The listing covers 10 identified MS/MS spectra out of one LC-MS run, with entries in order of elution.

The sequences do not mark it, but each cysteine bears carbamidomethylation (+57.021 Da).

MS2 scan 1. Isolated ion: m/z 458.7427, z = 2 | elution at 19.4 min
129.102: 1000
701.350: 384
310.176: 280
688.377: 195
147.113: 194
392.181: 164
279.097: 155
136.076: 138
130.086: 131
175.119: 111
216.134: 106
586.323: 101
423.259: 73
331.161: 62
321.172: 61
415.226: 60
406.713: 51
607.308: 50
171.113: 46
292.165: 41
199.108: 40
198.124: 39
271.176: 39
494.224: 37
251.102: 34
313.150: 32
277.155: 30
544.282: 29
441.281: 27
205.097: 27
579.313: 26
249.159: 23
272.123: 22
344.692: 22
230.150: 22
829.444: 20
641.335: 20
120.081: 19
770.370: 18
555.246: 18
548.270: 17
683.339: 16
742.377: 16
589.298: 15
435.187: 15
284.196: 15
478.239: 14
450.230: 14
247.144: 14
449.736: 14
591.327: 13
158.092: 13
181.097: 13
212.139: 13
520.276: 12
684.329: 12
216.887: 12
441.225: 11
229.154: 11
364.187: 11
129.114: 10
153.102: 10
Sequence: SKDYLYK
Confidence: 0.99
Alternatives: nothing close
Annotation: 147.113 y1, 310.176 y2, 423.259 y3, 586.323 y4, 701.350 y5, 829.444 y6, 415.226 y6++, 216.134 b2, 331.161 b3, 494.224 b4, 607.308 b5, 770.370 b6, 129.102 y1-H2O, 130.086 y1-NH3, 292.165 y2-H2O, 683.339 y5-H2O, 684.329 y5-NH3, 406.713 y6-NH3++, 198.124 b2-H2O, 199.108 b2-NH3, 313.150 b3-H2O, 589.298 b5-H2O, 579.313 a5, 742.377 a6, 449.736 precursor-H2O++, 450.230 precursor-NH3++, 249.159 internal YL-CO, 251.102 internal DY-CO, 277.155 internal YL, 279.097 internal DY, 392.181 internal DYL, 520.276 internal KDYL, 555.246 internal DYLY, 136.076 immonium Y

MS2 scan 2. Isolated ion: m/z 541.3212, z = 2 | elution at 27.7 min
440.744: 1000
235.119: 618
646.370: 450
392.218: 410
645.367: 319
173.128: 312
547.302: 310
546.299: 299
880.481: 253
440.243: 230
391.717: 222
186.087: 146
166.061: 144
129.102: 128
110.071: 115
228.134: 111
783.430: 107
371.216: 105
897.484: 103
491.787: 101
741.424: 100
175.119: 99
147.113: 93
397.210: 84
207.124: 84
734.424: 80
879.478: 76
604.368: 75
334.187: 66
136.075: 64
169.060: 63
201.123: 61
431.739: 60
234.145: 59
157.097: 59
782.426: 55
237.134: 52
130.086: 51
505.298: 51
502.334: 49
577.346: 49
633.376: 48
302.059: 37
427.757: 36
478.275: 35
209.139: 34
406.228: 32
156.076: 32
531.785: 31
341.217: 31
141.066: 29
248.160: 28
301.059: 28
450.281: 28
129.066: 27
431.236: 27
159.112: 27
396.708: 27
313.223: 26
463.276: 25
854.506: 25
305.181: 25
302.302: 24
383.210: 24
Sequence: VGALHVVTASK
Confidence: 0.99
Alternatives: nothing close
Annotation: 147.113 y1, 234.145 y2, 305.181 y3, 406.228 y4, 505.298 y5, 604.368 y6, 741.424 y7, 371.216 y7++, 854.506 y8, 427.757 y8++, 463.276 y9++, 491.787 y10++, 157.097 b2, 228.134 b3, 341.217 b4, 478.275 b5, 577.346 b6, 130.086 y1-NH3, 129.102 a2, 313.223 a4, 450.281 a5, 110.071 immonium H

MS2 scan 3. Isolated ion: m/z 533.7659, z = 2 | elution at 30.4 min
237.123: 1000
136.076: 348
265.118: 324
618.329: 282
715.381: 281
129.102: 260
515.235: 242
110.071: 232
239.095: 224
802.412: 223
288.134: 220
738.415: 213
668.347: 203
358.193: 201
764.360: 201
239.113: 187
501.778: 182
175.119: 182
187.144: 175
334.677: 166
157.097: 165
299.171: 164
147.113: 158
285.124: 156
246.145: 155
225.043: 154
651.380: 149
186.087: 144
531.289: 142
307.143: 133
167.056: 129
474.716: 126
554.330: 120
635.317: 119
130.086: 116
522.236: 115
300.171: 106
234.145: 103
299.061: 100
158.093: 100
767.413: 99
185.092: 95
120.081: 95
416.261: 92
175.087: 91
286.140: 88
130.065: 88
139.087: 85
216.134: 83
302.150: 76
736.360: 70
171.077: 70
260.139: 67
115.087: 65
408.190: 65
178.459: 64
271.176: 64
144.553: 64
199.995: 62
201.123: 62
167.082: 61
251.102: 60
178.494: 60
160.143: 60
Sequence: TYSPPLNM(ox)K
Confidence: 0.99
Alternatives: nothing close
Annotation: 147.113 y1, 408.190 y3, 618.329 y5, 715.381 y6, 358.193 y6++, 802.412 y7, 265.118 b2, 129.102 y1-H2O, 130.086 y1-NH3, 554.330 y5-CH4SO, 651.380 y6-CH4SO, 738.415 y7-CH4SO, 237.123 a2, 136.076 immonium Y

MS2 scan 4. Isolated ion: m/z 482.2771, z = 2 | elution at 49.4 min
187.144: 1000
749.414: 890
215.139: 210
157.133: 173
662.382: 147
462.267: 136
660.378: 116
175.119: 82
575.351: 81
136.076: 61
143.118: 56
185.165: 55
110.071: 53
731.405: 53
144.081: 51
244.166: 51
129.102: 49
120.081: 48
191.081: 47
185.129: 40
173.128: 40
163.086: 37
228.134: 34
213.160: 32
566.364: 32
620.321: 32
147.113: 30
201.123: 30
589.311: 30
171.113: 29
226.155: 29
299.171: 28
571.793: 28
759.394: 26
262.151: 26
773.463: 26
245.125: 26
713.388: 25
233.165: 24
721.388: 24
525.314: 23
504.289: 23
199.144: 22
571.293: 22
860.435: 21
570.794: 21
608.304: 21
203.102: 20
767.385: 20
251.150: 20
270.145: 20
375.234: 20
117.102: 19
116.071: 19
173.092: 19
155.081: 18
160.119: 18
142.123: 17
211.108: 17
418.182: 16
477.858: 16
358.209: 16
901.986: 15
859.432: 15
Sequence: TLSSLSLSR
Confidence: 0.99
Alternatives: nothing close
Annotation: 175.119 y1, 262.151 y2, 375.234 y3, 462.267 y4, 575.351 y5, 662.382 y6, 749.414 y7, 215.139 b2, 245.125 y2-NH3, 358.209 y3-NH3, 731.405 y7-H2O, 187.144 a2, 173.128 internal LS-CO, 201.123 internal LS

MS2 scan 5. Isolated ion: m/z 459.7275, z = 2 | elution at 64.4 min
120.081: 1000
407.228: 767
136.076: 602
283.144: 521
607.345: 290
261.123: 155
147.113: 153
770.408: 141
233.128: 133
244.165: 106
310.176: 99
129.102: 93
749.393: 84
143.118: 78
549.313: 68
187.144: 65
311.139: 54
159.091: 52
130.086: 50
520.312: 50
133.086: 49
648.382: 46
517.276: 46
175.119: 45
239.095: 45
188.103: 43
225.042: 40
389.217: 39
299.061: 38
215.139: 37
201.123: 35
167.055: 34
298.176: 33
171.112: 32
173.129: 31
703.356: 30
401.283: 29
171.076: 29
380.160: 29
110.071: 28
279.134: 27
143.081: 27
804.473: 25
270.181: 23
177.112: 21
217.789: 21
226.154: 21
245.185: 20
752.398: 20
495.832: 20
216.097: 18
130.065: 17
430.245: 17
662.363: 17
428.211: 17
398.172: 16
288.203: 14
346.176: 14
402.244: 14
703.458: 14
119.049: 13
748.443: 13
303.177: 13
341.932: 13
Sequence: NTWSWPK
Confidence: 0.90
Alternatives: nothing close
Annotation: 147.113 y1, 244.165 y2, 430.245 y3, 517.276 y4, 703.356 y5, 216.097 b2, 129.102 y1-H2O, 130.086 y1-NH3, 226.154 y2-H2O, 188.103 a2, 159.091 immonium W
Probable second peptide in the scan: LGVVFVAGR/2 at m/z 459.28, with 171.112 b2, 175.119 y1, 270.181 b3, 303.177 y3, 402.244 y4, 549.313 y5, 648.382 y6, 804.473 y8

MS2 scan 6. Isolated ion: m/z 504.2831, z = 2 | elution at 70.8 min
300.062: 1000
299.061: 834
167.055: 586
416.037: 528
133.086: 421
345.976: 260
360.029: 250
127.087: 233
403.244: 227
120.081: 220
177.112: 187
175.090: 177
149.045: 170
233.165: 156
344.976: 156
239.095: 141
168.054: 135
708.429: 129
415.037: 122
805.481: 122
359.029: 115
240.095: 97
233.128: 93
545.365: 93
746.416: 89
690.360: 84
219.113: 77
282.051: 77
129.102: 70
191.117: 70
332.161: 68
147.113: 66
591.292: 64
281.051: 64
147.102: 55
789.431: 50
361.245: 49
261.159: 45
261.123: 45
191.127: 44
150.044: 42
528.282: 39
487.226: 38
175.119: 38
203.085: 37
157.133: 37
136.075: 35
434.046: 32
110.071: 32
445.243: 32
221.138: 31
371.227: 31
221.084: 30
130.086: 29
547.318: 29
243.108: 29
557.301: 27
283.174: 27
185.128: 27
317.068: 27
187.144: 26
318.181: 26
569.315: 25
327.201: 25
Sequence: AMPYAITLK
Confidence: 0.90
Alternatives: nothing close
Annotation: 147.113 y1, 361.245 y3, 545.365 y5, 708.429 y6, 805.481 y7, 403.244 y7++, 203.085 b2, 129.102 y1-H2O, 130.086 y1-NH3, 175.090 a2, 136.075 immonium Y

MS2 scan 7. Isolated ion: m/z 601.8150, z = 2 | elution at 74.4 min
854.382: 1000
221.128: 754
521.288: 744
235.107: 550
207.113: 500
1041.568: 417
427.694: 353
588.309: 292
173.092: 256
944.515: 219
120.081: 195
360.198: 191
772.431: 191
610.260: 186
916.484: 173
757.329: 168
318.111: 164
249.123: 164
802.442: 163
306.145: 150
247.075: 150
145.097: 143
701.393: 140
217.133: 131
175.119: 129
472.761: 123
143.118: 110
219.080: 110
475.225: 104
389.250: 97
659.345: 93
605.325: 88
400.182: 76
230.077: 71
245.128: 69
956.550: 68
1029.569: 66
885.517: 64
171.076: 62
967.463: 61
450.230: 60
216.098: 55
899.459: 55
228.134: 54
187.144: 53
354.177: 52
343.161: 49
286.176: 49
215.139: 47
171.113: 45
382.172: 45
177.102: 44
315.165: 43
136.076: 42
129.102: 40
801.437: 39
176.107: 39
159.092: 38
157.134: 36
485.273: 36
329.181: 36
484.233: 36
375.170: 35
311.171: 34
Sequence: DMAIIQNELR
Confidence: 0.90
Alternatives: nothing close
Annotation: 175.119 y1, 659.345 y5, 772.431 y6, 885.517 y7, 956.550 y8, 247.075 b2, 318.111 b3, 219.080 a2
Probable second peptide in the scan: TALNTILDGAGR/2 at m/z 601.33, with 173.092 b2, 286.176 b3, 360.198 y4, 475.225 y5, 588.309 y6, 701.393 y7, 802.442 y8, 916.484 y9, 1029.569 y10

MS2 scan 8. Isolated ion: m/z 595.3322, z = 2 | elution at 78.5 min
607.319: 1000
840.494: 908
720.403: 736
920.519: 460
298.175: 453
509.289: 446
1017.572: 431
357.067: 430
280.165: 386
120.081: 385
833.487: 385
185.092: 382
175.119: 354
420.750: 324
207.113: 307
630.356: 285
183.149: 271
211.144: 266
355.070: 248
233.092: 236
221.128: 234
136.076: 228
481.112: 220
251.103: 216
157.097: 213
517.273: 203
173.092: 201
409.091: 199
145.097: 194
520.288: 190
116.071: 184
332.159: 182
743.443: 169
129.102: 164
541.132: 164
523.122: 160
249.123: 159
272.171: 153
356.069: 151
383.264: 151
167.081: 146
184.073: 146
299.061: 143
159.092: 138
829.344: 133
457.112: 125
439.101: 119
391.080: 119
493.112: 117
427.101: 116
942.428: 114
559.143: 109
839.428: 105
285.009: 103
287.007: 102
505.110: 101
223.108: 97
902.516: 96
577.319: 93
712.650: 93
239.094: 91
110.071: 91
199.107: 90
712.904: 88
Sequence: ATPSLISFTPR
Confidence: 0.99
Alternatives: nothing close
Annotation: 175.119 y1, 272.171 y2, 520.288 y4, 607.319 y5, 720.403 y6, 833.487 y7, 920.519 y8, 1017.572 y9, 509.289 y9++, 173.092 b2, 902.516 y8-H2O, 145.097 a2, 280.165 internal PSL-H2O, 298.175 internal PSL, 120.081 immonium F

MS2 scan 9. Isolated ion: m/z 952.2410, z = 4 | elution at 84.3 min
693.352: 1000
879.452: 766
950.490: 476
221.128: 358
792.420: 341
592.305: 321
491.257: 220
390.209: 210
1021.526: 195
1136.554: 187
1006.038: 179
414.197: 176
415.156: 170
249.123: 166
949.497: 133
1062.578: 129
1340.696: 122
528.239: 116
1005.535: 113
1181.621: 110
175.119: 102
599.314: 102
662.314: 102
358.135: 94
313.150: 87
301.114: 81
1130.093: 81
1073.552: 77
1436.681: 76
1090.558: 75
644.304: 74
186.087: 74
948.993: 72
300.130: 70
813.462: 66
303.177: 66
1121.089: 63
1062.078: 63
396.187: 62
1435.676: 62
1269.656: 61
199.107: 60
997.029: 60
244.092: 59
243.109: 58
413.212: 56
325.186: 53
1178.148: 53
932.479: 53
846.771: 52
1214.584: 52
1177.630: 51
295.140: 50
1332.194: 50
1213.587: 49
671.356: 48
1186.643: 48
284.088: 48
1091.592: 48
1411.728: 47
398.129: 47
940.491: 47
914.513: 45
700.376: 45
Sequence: TFPTNTPLNSASITPSRPYVILGGGQDAASVTTTSQR
Confidence: 0.90
Alternatives: nothing close
Annotation: 175.119 y1, 303.177 y2, 390.209 y3, 491.257 y4, 592.305 y5, 693.352 y6, 792.420 y7, 879.452 y8, 950.490 y9, 1021.526 y10, 1136.554 y11, 1435.676 y15, 249.123 b2, 662.314 b6, 932.479 y9-H2O, 644.304 b6-H2O, 1213.587 b12-H2O, 1121.089 b21-NH3++, 1177.630 b22-NH3++, 221.128 a2, 186.087 internal GQ, 199.107 internal PT, 243.109 internal GGQ, 244.092 internal QD, 295.140 internal PTN-H2O, 300.130 internal GGGQ, 301.114 internal GQD, 313.150 internal PTN, 325.186 internal PLN, 358.135 internal GGQD, 414.197 internal PTNT, 700.376 internal PSRPYV, 1214.584 b12-H2O 13C, 1436.681 y15 13C

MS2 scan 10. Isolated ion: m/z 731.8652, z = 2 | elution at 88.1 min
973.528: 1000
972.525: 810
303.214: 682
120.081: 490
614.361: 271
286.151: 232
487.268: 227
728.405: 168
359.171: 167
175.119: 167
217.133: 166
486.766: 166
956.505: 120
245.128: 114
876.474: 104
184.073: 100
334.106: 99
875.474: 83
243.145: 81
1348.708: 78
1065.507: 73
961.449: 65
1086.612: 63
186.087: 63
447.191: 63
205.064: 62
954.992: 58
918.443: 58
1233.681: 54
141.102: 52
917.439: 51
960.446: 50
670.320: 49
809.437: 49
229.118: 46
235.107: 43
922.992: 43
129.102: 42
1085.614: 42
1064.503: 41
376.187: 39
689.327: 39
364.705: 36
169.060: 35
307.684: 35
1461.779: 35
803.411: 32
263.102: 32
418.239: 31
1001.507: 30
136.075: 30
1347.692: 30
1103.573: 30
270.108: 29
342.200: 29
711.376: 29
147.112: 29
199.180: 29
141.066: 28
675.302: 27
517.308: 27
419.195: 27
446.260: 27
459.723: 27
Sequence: ANSSFFSYLGELK
Confidence: 0.90
Alternatives: nothing close
Annotation: 147.112 y1, 446.260 y4, 809.437 y7, 956.505 y8, 1103.573 y9, 186.087 b2, 129.102 y1-H2O, 169.060 b2-NH3, 120.081 immonium F, 136.075 immonium Y

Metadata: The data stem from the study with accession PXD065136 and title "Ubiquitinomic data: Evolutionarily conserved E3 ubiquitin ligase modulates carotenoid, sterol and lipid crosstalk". The sample originates from Phaffia rhodozyma. The study asks how the E3 ubiquitin ligase PTR1 regulates carotenoid, sterol and lipid metabolism in the astaxanthin-producing yeast Xanthophyllomyces dendrorhous. Ubiquitinated peptides from wild-type strain CBS 6938 cells were compared with those from a PTR1-disrupted mutant. The sample: strain: CBS 6938; material: cells; time: 12 h culture; extract: K-ε-GG ubiquitin remnant peptide enrichment. Proteins were digested with trypsin. Instrument: Q Exactive HF-X, HCD.